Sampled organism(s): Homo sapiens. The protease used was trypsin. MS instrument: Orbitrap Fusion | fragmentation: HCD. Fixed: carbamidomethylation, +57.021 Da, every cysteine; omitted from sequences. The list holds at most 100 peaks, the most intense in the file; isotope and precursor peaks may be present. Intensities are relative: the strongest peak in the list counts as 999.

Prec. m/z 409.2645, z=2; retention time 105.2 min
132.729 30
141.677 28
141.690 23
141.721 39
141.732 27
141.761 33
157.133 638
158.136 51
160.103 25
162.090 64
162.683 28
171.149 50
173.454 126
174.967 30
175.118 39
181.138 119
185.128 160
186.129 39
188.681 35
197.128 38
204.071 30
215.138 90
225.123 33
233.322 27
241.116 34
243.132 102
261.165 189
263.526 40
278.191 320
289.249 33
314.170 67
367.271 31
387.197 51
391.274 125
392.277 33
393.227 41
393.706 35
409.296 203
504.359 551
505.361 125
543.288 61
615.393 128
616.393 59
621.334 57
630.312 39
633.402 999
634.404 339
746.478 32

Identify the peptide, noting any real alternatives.
ALEIIPR[+6.0201]
Estimated probability: 99%
Close rivals: none found

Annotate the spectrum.
181.138 -> y(1), 278.191 -> y(2), 391.274 -> y(3), 504.359 -> y(4), 633.402 -> y(5), 746.478 -> y(6), 185.128 -> b(2), 314.170 -> b(3), 261.165 -> y(2)-NH3, 615.393 -> y(5)-H2O, 157.133 -> a(2), 215.138 -> internal-LE-CO, 225.123 -> internal-LE-H2O, 243.132 -> internal-LE, 158.136 -> a(2) iso1, 186.129 -> b(2) iso1, 392.277 -> y(3) iso1, 505.361 -> y(4) iso1, 616.393 -> y(5)-H2O iso1, 634.404 -> y(5) iso1

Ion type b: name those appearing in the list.
b2 and b3.

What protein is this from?
T-complex protein 1 subunit eta (CCT7, Q99832), residues 441 to 447 (other genes whose proteins hold it: 1).

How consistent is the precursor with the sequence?
Theory gives m/z 409.2655; the error is then -2.5 ppm.

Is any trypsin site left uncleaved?
None were missed.